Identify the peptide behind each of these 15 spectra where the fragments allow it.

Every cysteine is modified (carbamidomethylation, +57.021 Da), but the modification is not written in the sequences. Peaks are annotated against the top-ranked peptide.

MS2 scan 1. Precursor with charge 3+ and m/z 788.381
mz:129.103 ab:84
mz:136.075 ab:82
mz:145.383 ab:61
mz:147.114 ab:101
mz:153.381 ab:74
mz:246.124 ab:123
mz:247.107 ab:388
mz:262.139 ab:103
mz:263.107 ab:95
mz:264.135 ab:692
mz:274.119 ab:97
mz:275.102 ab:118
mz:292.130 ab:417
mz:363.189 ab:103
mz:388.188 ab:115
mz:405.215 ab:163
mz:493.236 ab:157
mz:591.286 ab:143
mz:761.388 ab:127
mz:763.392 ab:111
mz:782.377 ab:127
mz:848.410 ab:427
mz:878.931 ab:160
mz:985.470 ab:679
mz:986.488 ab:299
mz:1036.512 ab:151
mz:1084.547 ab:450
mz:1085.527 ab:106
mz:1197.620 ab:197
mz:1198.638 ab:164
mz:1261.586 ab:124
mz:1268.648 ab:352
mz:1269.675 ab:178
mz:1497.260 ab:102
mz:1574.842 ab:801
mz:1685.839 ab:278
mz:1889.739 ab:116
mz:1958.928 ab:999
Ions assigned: 129.103: y1-H2O, 136.075: Y immonium, 147.114: y1, 262.139: y2, 264.135: a2, 274.119: b2-H2O, 275.102: b2-NH3, 292.130: b2, 363.189: y3, 388.188: b3-NH3, 405.215: b3, 493.236: y9^2+, 761.388: y7, 763.392: y15^2+, 782.377: prec-H2O^3+, 848.410: y8, 878.931: y17^2+, 985.470: y9, 1036.512: y20^2+, 1084.547: y10, 1197.620: y11, 1261.586: b12-H2O, 1268.648: y12, 1685.839: y16, 1958.928: y19
Proposed peptides:
1. QYISN[Deamidated]ACGTVALVHSVANNTDK (prob. 90%)
Modifications: deamidation on N5
Elemental formula: C99H159N29O36S
Protein match: Ubiquitin carboxyl-terminal hydrolase (LOC113497019, A0A7E5VV85)
Order not fixed by the main ion series: Q1-Y2, S4-N5, G8-V10, V16-N19

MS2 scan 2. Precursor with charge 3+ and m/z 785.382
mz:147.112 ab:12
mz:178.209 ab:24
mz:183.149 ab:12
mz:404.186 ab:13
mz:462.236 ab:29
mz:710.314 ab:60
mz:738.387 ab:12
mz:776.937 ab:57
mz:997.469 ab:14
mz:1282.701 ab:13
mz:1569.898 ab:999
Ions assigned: 147.112: y1, 404.186: b7^2+, 462.236: y3, 710.314: b6, 738.387: y5, 997.469: y7
Proposed peptides:
1. LEHSDQPPPLNQCVYIWEK at M+1 (prob. 90%)
Modifications: only the fixed ones
Elemental formula: C106H157N27O32S
Protein match: HEAT repeat-containing protein 6 (LOC113499079, A0A7E5W3L4)
Order not fixed by the main ion series: L1-Q6, P8-Q12, C13-V14, Y15-I16, W17-E18

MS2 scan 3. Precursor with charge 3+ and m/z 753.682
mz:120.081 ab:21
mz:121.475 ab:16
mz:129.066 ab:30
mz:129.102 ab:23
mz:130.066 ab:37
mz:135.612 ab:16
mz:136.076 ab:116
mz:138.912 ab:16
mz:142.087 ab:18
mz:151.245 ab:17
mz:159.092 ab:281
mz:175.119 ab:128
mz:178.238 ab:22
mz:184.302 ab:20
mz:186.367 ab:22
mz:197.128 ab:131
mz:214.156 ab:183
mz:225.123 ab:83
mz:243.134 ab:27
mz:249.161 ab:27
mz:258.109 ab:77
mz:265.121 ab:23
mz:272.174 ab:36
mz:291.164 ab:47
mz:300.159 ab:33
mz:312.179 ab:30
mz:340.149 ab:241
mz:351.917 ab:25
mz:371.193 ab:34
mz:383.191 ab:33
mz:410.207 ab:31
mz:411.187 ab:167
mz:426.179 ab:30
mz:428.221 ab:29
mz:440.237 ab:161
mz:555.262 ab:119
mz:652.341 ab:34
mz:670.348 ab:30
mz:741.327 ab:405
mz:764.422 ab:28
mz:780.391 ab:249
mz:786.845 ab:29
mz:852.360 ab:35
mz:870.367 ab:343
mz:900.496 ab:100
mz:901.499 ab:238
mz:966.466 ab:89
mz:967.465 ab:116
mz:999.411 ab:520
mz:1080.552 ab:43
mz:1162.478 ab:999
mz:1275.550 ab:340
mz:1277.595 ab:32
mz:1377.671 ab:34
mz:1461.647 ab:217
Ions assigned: 136.076: Y immonium, 159.092: W immonium, 175.119: y1, 214.156: a2, 225.123: b2-NH3, 243.134: internal LE, 258.109: internal EQ, 312.179: y2, 340.149: b3-NH3, 371.193: internal LEQ, 410.207: b4-H2O, 411.187: b4-NH3, 428.221: b4, 440.237: y3, 555.262: y4, 652.341: b6-H2O, 670.348: b6, 741.327: y6, 780.391: b7-H2O, 786.845: y12-NH3^2+, 852.360: y7-H2O, 870.367: y7, 966.466: b8-H2O, 967.465: b8-NH3, 999.411: y8, 1080.552: b9-NH3, 1162.478: y9, 1275.550: y10, 1461.647: y11
Proposed peptides:
1. QLDALEQWLYEEGEDQHR (prob. 99%)
Modifications: none
Elemental formula: C98H143N27O35
Protein match: 97 kDa heat shock protein isoform X1 (LOC113508321, A0A7E5X348)
Order not fixed by the main ion series: Q1-A4, L5-E6, G13-E14

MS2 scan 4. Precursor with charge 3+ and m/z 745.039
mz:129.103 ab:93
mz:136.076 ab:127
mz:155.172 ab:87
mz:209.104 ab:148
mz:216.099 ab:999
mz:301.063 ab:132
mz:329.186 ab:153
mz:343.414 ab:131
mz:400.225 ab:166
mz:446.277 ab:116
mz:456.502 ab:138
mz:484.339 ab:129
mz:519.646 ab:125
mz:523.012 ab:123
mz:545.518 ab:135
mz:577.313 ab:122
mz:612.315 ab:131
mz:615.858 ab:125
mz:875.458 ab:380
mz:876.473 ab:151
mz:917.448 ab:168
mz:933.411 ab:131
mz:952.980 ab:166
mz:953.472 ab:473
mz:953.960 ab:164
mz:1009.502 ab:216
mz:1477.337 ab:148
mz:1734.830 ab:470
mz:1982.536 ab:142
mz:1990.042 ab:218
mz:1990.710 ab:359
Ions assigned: 129.103: y1-H2O, 136.076: Y immonium, 216.099: b2, 329.186: b3, 400.225: b4, 917.448: y15^2+, 952.980: y16^2+, 1009.502: y17^2+, 1734.830: y14
Proposed peptides:
1. SQLAVYTDKYDEFQN[Deamidated]ALVK (prob. 50%)
2. SQLAVYTDKYDEFQ[Deamidated]NALVK (prob. 5%)
Same sequence; the site is what is uncertain.

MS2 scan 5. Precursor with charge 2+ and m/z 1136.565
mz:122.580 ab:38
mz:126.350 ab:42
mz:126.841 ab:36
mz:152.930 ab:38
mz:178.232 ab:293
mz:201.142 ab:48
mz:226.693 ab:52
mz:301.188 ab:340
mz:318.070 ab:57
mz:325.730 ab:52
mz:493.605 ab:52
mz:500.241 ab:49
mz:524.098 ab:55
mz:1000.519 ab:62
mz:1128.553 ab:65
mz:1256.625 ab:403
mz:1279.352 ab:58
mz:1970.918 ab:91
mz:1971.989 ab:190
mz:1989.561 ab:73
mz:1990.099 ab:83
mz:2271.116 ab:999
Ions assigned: 301.188: y3, 500.241: y5-NH3, 1000.519: b10, 1128.553: b11, 1256.625: b12, 1970.918: b20, 2271.116: prec
Proposed peptides:
1. TDRLETAAAAQQPAASATSEPGK at M+1 (prob. 60%)

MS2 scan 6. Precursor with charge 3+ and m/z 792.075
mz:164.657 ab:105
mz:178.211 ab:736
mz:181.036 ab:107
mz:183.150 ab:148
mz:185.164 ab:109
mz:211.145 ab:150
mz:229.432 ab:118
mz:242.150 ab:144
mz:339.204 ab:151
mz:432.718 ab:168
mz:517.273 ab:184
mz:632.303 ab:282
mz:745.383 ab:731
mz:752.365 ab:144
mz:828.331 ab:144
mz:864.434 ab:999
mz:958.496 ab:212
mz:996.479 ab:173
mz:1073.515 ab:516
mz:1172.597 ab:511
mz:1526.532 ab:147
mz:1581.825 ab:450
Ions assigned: 183.150: internal PL-CO, 211.145: internal PL, 242.150: b2, 339.204: internal PLQ, 432.718: b8^2+, 517.273: y4, 632.303: y5, 745.383: y6, 864.434: b8, 958.496: y8, 1073.515: y9, 1172.597: y10, 1581.825: y14
Proposed peptides:
1. LQSNHNVAPLQVDNVIN[Deamidated]NIDR (prob. 85%)
Modifications: deamidation on N17
Elemental formula: C100H164N32O35
Protein match: Mediator of RNA polymerase II transcription subunit 27 (LOC113501728, A0A7E5WE65)
Order not fixed by the main ion series: L1-Q2, S3-V7, P9-Q11, N14-V15, N18-R21

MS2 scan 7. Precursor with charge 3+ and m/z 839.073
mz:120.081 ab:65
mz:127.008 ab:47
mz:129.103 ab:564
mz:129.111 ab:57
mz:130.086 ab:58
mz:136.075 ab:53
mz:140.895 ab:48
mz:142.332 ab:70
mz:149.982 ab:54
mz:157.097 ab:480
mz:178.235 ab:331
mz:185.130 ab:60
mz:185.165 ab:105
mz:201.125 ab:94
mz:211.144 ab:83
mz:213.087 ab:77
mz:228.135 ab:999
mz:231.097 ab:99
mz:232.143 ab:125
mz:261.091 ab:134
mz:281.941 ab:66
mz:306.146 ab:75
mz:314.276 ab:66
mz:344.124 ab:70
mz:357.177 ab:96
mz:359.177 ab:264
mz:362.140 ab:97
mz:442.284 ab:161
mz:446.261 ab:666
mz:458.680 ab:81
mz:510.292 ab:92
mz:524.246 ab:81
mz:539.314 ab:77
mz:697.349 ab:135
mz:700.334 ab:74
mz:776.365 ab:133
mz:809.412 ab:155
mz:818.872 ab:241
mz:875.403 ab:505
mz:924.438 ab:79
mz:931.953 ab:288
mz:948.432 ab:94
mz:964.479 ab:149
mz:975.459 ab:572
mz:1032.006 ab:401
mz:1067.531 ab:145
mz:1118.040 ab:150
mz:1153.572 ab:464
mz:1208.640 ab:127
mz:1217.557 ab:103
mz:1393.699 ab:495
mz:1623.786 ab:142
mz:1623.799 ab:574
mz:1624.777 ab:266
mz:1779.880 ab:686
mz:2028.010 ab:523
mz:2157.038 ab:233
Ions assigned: 120.081: F immonium, 129.103: a1, 130.086: y1-NH3, 157.097: b1, 201.125: internal VT, 213.087: internal ET-H2O, 228.135: b2, 231.097: internal ET, 261.091: internal ME, 306.146: internal TFG, 359.177: b3, 362.140: internal MET, 446.261: y4, 697.349: y14^2+, 809.412: y7, 924.438: y8, 975.459: b9-H2O, 1393.699: y14, 1623.786: y16, 1624.777: y16 isotope, 1779.880: y18, 2028.010: y20, 2157.038: y21
Proposed peptides:
1. [Carbamyl]-LAMETFGVTEGGGGKLDSFEPTTK (prob. 40%)

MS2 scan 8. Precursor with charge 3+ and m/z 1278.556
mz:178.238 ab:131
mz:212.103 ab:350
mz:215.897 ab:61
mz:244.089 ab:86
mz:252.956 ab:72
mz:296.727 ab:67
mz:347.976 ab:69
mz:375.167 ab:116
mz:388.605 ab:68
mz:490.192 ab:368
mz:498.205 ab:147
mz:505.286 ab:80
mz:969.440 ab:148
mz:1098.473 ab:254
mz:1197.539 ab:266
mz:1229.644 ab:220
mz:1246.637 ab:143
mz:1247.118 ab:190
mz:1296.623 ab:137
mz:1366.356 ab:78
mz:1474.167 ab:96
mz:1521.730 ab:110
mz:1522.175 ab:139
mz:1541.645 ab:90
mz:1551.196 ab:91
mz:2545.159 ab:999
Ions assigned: 212.103: internal PN, 244.089: b2, 375.167: internal PNY, 490.192: internal PNYD, 505.286: y4, 969.440: y8, 1098.473: y9, 1197.539: y10, 1296.623: y11, 2545.159: y22
Proposed peptides:
1. DQPNYDGPPGMDPEGALDTNWHQVVESFDDMNLK at M+2 (prob. 50%)

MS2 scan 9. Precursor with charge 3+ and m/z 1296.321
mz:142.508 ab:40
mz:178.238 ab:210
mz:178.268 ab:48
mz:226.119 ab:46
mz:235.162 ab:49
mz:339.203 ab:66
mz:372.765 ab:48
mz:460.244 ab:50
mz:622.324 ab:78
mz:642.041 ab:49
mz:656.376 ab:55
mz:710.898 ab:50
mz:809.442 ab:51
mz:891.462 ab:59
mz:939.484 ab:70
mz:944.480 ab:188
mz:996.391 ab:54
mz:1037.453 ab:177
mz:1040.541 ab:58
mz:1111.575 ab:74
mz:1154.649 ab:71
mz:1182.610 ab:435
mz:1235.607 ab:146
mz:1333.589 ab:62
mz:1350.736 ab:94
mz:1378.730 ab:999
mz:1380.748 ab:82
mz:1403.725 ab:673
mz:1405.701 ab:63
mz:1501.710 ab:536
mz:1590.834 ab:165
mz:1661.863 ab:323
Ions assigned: 226.119: internal PQ, 339.203: internal PQL, 460.244: y4, 622.324: internal PDAPQL, 656.376: b6, 939.484: y9-H3PO4, 1037.453: y9, 1040.541: b10, 1111.575: b11, 1182.610: b12, 1235.607: y12-H3PO4, 1333.589: y12, 1350.736: a14, 1378.730: b14, 1403.725: y14-H3PO4, 1501.710: y14, 1590.834: b16, 1661.863: b17
Proposed peptides:
1. RVTEAVSPAEAAPVPDAPQLSVTVPAPAQPEVAT[Phospho]PTDK (prob. 85%)
Modifications: phosphorylation on T34
Elemental formula: C167H273N44O60P
Protein match: Src substrate cortactin isoform X1 (LOC113499222, A0A7E5W471)
Order not fixed by the main ion series: R1-V6, S7-E10, P13-V14, P15-D16, P18-V24, P25-A26, P27-Q29, P30-T34, P35-K38

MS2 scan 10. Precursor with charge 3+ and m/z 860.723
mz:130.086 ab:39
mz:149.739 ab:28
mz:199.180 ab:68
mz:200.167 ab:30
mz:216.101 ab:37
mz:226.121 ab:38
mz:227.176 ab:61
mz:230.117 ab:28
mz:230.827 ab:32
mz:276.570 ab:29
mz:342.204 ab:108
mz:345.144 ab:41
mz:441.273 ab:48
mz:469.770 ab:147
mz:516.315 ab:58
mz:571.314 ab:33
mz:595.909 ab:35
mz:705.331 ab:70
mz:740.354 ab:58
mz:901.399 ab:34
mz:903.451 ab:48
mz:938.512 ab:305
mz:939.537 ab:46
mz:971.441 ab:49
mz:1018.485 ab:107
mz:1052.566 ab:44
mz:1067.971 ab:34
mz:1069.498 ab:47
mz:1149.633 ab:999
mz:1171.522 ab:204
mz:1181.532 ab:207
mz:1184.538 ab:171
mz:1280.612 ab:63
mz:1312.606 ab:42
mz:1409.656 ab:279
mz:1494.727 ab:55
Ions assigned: 130.086: y1-NH3, 226.121: b2-H2O, 345.144: internal AEGS, 705.331: y11^2+, 740.354: b7, 971.441: b10, 1069.498: y8, 1171.522: b12, 1184.538: y9, 1312.606: y10, 1409.656: y11
Proposed peptides:
1. KDQPAAEGSSEAPQN[Deamidated]MWSEEFIK (prob. 85%)
Modifications: deamidation on N15
Elemental formula: C111H166N28O41S
Protein match: Peroxin-19 (LOC113502380, A0A7E5WH76)
Order not fixed by the main ion series: K1-E7, G8-S10, E11-A12, M16-K23

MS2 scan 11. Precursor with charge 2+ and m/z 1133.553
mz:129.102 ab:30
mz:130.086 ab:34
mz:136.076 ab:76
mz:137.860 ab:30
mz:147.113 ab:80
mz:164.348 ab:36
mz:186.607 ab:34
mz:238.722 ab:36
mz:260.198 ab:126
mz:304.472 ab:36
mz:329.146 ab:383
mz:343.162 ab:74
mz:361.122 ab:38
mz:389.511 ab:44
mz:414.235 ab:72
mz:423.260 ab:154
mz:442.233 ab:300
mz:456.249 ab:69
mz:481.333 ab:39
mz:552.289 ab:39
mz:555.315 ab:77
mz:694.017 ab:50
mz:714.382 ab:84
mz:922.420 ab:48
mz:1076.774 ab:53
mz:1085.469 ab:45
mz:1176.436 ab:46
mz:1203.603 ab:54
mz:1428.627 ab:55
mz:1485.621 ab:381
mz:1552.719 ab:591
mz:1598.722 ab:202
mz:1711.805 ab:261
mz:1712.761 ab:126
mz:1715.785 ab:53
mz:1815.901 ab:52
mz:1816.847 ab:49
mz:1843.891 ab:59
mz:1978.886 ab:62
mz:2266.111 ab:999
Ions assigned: 129.102: y1-H2O, 130.086: y1-NH3, 136.076: Y immonium, 147.113: y1, 260.198: y2, 329.146: b3, 343.162: internal NDL, 414.235: a4, 423.260: y3, 442.233: b4, 456.249: internal NDLI, 555.315: b5, 714.382: y5, 922.420: y7, 1428.627: y12, 1485.621: y13, 1552.719: b15, 1598.722: y14, 1711.805: y15, 1715.785: b16, 2266.111: prec
Proposed peptides:
1. VNDLILLGNGGDYADYQYLK with a sodium ion in place of a proton (+21.982 Da) (unlocalised) (prob. 90%)

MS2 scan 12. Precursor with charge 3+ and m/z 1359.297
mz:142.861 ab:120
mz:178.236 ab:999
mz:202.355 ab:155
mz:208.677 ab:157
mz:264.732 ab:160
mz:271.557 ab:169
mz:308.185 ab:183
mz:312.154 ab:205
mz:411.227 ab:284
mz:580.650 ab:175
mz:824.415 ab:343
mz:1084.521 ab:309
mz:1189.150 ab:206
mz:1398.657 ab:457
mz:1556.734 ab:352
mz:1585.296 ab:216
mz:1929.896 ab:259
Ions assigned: 312.154: b3, 411.227: b4, 824.415: b8, 1084.521: y10, 1398.657: y13, 1556.734: y15
Proposed peptides:
1. VDPVN[Deamidated]GQIYTATGEVDEDNQPLYSASQVDTGTGEIYTK (prob. 55%)

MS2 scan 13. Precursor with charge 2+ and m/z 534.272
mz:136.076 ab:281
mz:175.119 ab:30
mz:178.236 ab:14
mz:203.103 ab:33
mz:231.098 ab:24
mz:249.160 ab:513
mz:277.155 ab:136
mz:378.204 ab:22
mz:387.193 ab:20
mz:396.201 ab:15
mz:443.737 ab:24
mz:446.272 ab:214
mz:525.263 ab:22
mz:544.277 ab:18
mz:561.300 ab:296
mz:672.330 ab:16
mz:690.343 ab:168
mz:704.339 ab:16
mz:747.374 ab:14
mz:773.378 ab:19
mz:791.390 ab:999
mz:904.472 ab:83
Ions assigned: 136.076: Y immonium, 175.119: y1, 203.103: internal TE-CO, 231.098: internal TE, 249.160: a2, 277.155: b2, 378.204: b3, 387.193: y7-H2O^2+, 396.201: y7^2+, 443.737: y8-H2O^2+, 446.272: y4, 525.263: prec-H2O^2+, 544.277: y5-NH3, 561.300: y5, 672.330: y6-H2O, 690.343: y6, 773.378: y7-H2O, 791.390: y7, 904.472: y8
Proposed peptides:
1. YITEN[Deamidated]GITR (prob. 99%)
Modifications: deamidation on N5
Elemental formula: C46H74N12O17
Order not fixed by the main ion series: G6-T8

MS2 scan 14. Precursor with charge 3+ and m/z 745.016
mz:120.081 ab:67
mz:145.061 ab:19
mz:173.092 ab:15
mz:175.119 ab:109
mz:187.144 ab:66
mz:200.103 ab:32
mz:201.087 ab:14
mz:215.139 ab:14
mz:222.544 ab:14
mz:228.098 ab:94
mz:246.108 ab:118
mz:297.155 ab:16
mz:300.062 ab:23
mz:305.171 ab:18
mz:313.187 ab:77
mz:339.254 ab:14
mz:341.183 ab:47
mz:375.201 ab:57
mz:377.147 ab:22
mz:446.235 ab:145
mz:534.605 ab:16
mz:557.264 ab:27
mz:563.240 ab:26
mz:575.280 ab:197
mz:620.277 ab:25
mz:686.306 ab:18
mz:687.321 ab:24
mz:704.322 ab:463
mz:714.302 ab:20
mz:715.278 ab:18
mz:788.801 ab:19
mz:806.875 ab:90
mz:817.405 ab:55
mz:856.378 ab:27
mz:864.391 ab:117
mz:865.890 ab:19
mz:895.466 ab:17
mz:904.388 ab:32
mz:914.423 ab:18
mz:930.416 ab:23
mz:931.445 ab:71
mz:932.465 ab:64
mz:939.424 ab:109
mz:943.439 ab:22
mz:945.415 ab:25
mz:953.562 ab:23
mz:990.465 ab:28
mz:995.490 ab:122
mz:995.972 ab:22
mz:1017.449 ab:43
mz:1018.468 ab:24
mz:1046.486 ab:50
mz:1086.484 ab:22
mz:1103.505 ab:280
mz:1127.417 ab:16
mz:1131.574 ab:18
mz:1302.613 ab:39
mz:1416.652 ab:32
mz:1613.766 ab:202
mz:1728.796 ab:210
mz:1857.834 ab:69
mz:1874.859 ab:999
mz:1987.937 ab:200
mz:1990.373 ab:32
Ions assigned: 120.081: F immonium, 145.061: b2, 173.092: internal EA-CO, 175.119: y1, 187.144: internal TI-CO, 201.087: internal EA, 215.139: internal TI, 228.098: b3-H2O, 246.108: b3, 341.183: b4-H2O, 375.201: y3, 446.235: y4, 557.264: y5-H2O, 575.280: y5, 686.306: y6-H2O, 704.322: y6, 817.405: y7, 864.391: y15^2+, 904.388: b8, 914.423: y8-NH3, 931.445: y8, 1017.449: b9, 1046.486: y9, 1086.484: y10-NH3, 1103.505: y10, 1302.613: b12, 1416.652: b13, 1857.834: y16-NH3, 1874.859: y16, 1987.937: y17
Proposed peptides:
1. SGTIFDNFLIGDNIEEAAER and a sodium ion in place of a proton (+21.982 Da), position not fixed by the fragments (prob. 90%)
Protein match: Calreticulin (LOC113502294, A0A7E5WGW4)

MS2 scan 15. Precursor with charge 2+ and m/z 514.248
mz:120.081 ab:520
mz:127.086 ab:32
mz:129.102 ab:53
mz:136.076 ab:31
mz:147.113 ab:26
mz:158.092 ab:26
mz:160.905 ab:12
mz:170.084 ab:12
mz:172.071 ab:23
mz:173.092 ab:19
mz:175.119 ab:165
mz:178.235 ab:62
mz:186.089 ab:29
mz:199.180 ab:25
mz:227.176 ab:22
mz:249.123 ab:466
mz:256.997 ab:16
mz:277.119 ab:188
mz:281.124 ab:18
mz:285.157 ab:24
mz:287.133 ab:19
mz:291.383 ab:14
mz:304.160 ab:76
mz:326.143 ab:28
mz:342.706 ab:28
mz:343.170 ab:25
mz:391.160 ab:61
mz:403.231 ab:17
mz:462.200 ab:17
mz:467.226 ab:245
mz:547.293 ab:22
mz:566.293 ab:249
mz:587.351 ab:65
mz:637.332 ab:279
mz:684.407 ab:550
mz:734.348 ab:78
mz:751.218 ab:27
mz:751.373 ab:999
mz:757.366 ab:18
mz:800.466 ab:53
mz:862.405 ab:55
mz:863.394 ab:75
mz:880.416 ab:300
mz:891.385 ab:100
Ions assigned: 120.081: F immonium, 136.076: Y immonium, 158.092: y1-NH3, 175.119: y1, 186.089: internal NA, 249.123: a2, 277.119: b2, 285.157: internal NAV, 287.133: y2-NH3, 304.160: y2, 391.160: b3, 462.200: b4, 467.226: y3, 566.293: y4, 637.332: y5, 734.348: y6-NH3, 751.373: y6, 862.405: y7-H2O, 863.394: y7-NH3, 880.416: y7
Proposed peptides:
1. FENAVYER (prob. 99%)
Modifications: none
Elemental formula: C46H66N12O15
Protein match: Protein bark beetle isoform X1 (LOC113497470, A0A7E5VX16)
Order not fixed by the main ion series: none

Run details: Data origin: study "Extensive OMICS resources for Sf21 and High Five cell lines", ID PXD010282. The study's record names Spodoptera frugiperda and Trichoplusia ni. The proteins had been digested by trypsin. Note that fragments of known charge are reported as if singly charged.